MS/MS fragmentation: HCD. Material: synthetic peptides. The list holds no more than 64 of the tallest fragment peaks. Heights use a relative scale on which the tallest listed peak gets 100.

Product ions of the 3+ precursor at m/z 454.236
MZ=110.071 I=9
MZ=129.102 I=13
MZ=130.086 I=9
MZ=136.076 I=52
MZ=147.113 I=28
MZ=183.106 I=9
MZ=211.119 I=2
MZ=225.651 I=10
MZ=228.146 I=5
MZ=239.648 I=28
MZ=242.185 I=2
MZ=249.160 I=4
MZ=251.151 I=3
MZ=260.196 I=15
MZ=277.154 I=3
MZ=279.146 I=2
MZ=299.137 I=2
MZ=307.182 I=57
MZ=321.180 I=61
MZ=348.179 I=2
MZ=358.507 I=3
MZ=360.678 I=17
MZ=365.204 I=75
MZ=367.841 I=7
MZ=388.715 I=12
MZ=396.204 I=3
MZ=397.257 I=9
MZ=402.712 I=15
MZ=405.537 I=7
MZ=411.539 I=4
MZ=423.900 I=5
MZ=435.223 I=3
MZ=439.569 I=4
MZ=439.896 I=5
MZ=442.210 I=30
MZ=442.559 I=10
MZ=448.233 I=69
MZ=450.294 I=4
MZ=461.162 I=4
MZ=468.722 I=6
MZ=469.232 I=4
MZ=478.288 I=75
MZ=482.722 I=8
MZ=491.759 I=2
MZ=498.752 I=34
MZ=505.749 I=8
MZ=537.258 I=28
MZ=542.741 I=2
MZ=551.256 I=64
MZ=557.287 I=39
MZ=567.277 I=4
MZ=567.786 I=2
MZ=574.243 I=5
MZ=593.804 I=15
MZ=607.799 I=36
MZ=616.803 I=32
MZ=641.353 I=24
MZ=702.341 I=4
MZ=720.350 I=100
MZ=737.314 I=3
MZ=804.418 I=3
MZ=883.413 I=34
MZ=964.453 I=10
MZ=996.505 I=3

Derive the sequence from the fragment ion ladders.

The precursor at m/z 454.236, charge 3+, has a neutral mass of 1359.686 Da.

y ions in order from the C-terminus, measured from water plus a proton (19.018):
y1 147.113: +128.095 = K
y2 260.196: +113.083 = L/I
y3 397.257: +137.061 = H
y4 557.287: +160.030 = C(+57.02)
y5 720.350: +163.063 = Y
y6 883.413: +163.063 = Y
y7 996.505: +113.092 = L/I
From the last y ion up to MH+: 364.19 = a stretch of undetermined residues

Start at 1.007 (a proton) and follow the b series from the N-terminus:
b2 228.146: +227.139 = a gap that fits A + R, or L/I + N, or Q + V (order open)
b3 365.204: +137.058 = H
b4 478.288: +113.084 = L/I
b5 641.353: +163.065 = Y
b6 804.418: +163.065 = Y
b7 964.453: +160.035 = C(+57.02)
From the last b ion to the whole peptide (MH+ - H2O): 378.23 = a stretch of undetermined residues

So far the sequence reads <gap 227.139>HLYYC(cam)HLK, with masses in place of the unread parts. Mass does not tell L from I, so L stands for either.

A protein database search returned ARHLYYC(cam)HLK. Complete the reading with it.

227.139 Da is AR, whose residues add up to 227.138.
The whole peptide comes to 1359.687 Da, against 1359.686 measured.

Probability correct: 0.99
Ion assignments: 147.113 [y1]; 260.196 [y2]; 397.257 [y3]; 557.287 [y4]; 279.146 [y4++]; 720.350 [y5]; 360.678 [y5++]; 883.413 [y6]; 442.210 [y6++]; 996.505 [y7]; 498.752 [y7++]; 567.277 [y8++]; 228.146 [b2]; 365.204 [b3]; 183.106 [b3++]; 478.288 [b4]; 239.648 [b4++]; 641.353 [b5]; 321.180 [b5++]; 804.418 [b6]; 402.712 [b6++]; 964.453 [b7]; 482.722 [b7++]; 551.256 [b8++]; 607.799 [b9++]; 129.102 [y1-H2O]; 130.086 [y1-NH3]; 242.185 [y2-H2O]; 211.119 [b2-NH3]; 348.179 [b3-NH3]; 542.741 [b8-NH3++]; 450.294 [a4]; 448.233 [parent-H2O+++]; 249.160 [LY-CO internal]; 251.151 [HL internal]; 277.154 [LY internal]; 461.162 [YC(cam)H internal]; 574.243 [YC(cam)HL internal]; 110.071 [imm. H]; 136.076 [imm. Y]